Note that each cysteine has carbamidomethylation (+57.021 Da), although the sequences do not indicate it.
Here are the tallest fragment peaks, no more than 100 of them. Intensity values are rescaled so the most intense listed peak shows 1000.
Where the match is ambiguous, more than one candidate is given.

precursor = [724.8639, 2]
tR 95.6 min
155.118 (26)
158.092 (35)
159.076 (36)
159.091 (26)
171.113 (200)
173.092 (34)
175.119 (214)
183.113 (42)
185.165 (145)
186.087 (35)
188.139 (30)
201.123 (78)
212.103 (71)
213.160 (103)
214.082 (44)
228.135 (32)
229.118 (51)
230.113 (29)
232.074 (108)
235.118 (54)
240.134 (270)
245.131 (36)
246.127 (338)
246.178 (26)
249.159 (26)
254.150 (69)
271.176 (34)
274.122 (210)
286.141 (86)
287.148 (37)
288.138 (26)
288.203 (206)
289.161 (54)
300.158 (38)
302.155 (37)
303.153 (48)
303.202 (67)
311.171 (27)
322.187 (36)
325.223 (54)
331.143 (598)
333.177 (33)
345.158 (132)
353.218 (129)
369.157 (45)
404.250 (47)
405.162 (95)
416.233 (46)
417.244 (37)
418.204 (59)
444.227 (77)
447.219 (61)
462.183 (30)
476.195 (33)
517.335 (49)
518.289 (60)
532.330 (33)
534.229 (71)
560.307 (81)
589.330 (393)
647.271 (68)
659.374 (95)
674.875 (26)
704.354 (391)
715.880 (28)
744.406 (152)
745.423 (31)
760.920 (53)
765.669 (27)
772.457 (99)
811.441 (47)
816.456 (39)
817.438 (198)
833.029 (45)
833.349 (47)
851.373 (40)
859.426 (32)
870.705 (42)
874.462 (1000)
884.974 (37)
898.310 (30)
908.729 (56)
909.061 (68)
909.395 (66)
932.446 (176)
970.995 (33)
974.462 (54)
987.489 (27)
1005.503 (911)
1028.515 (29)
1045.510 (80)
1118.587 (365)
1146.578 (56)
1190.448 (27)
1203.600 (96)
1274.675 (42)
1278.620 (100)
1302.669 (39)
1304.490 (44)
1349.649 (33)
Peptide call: VACLMGIDATELR (99%)
Modifications: only the fixed ones
Chemical formula: C60H105N17O20S2
Calculated mass: 1447.7163 Da
Cleavages seen: 12 of 12
From protein: Glutamate-ammonia ligase adenylyltransferase (glnE, Q5LQG7)
Measured neutral mass: 1447.713 Da
Peak annotations:
y1+ +R	175.12
y2+ +L	288.20
y3+ +E	417.24
y4+ +T	518.29
y5+ +A	589.33
y6+ +D	704.35
y7+ +I	817.44
y8+ +G	874.46
y9+ +M	1005.50
y10+ +L	1118.59
y11+ +C	1278.62
y12+ +A	1349.65
b2+ +VA	171.11
b3+ +C	331.14
b4+ +L	444.23
y1-NH3+	158.09
y2-NH3+	271.18
y9-H2O+	987.49
a4+	416.23
int AT	173.09
int ID-CO	201.12
int ID	229.12
int AC	232.07
int LM	245.13
int CL-CO	246.13
int CL	274.12
int GID	286.14
int IDA	300.16
int LMG	302.16
int ACL	345.16
int CLM	405.16
int CLMG	462.18

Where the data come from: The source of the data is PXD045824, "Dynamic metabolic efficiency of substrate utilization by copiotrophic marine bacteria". The study's record names Alteromonas macleodii and Ruegeria pomeroyi DSS-3. Sample conditions: strain: DSS-3; material: cells; medium: glucose + acetate. The proteins were cleaved with trypsin. What were the spectra measured on? Orbitrap Fusion.